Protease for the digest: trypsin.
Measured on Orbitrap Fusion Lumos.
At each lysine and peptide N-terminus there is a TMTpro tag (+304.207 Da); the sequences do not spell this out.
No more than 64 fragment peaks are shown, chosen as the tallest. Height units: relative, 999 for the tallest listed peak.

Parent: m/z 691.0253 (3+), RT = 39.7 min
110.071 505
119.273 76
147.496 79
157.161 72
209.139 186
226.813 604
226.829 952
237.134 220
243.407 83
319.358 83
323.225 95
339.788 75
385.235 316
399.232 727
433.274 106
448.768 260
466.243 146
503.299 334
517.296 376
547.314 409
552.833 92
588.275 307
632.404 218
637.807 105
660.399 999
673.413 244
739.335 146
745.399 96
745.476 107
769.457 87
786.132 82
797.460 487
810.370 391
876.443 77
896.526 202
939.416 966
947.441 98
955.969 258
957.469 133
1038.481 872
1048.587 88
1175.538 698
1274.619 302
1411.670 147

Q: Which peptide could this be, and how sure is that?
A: QNLHVHVEASGEQYR
Chance of being right: 99%

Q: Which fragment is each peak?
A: [(466.243, "y3"), (739.335, "y6"), (810.370, "y7"), (939.416, "y8"), (1038.481, "y9"), (1175.538, "y10"), (588.275, "y10++"), (1274.619, "y11"), (637.807, "y11++"), (1411.670, "y12"), (433.274, "b1"), (547.314, "b2"), (660.399, "b3"), (797.460, "b4"), (399.232, "b4++"), (896.526, "b5"), (448.768, "b5++"), (517.296, "b6++"), (632.404, "a3"), (209.139, "HV-CO internal"), (237.134, "HV internal"), (110.071, "immonium H")]

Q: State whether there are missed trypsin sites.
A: Count: 0.

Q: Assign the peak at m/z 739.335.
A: Ion y6 is the peak at m/z 739.335: the last 6 residues (SGEQYR), charge 1+.

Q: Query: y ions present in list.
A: y3, y6, y7, y8, y9, y10, y11 and y12.

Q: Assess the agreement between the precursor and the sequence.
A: The computed m/z is 691.0262; the error is therefore -1.3 ppm.